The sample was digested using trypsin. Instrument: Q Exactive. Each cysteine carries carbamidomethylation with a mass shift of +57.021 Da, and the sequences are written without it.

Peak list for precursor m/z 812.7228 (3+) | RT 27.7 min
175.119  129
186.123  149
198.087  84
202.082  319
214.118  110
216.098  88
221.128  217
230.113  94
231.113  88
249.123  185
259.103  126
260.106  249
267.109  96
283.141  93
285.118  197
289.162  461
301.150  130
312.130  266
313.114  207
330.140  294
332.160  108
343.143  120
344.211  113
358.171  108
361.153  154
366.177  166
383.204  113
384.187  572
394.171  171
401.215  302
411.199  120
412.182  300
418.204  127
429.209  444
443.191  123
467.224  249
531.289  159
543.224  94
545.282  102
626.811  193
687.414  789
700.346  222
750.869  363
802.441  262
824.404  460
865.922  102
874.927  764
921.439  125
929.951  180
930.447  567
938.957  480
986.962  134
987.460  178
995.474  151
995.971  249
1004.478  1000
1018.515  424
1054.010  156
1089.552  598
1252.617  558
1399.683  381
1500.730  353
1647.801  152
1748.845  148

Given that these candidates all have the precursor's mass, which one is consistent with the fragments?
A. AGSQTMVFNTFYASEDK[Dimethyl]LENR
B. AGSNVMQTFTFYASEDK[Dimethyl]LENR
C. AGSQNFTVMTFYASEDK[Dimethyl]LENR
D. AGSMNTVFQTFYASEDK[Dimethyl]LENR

Chosen: B (AGSNVMQTFTFYASEDK[Dimethyl]LENR). How many b and y ions does each candidate match? 17 for A, 26 for B, 18 for C and 17 for D.

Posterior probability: 0.90
What each peak is:
m/z 1004.478: y16²⁺
m/z 687.414: y5
m/z 874.927: y14²⁺
m/z 1089.552: y9
m/z 930.447: y15-NH3²⁺
m/z 1252.617: y10
m/z 938.957: y15²⁺
m/z 289.162: y2
m/z 824.404: y13²⁺
m/z 429.209: b5
m/z 1018.515: y8
m/z 1399.683: y11
m/z 750.869: y12²⁺
m/z 1500.730: y12
m/z 202.082: internal SN
m/z 401.215: a5
m/z 412.182: b5-NH3
m/z 330.140: b4
m/z 312.130: b4-H2O
m/z 802.441: y6
m/z 260.106: internal MQ
m/z 995.971: y16-NH3²⁺
m/z 700.346: y11²⁺
m/z 221.128: internal TF-CO
m/z 313.114: b4-NH3
m/z 626.811: y10²⁺
m/z 249.123: internal TF
m/z 929.951: y15-H2O²⁺
m/z 531.289: y4
m/z 1054.010: y17²⁺
m/z 361.153: internal MQT
m/z 1647.801: y13
m/z 995.474: y16-H2O²⁺
m/z 186.123: internal NV-CO
m/z 1748.845: y14
m/z 301.150: internal SNV
m/z 175.119: y1
m/z 418.204: y3
m/z 259.103: internal GSN
m/z 411.199: b5-H2O
m/z 343.143: internal MQT-H2O
m/z 344.211: y5²⁺
m/z 214.118: internal NV
m/z 358.171: internal GSNV
m/z 545.282: y9²⁺
m/z 865.922: y14-H2O²⁺
m/z 230.113: internal QT
m/z 543.224: b6-NH3
m/z 283.141: internal SNV-H2O
m/z 216.098: b3
m/z 231.113: internal TF-H2O
m/z 198.087: b3-H2O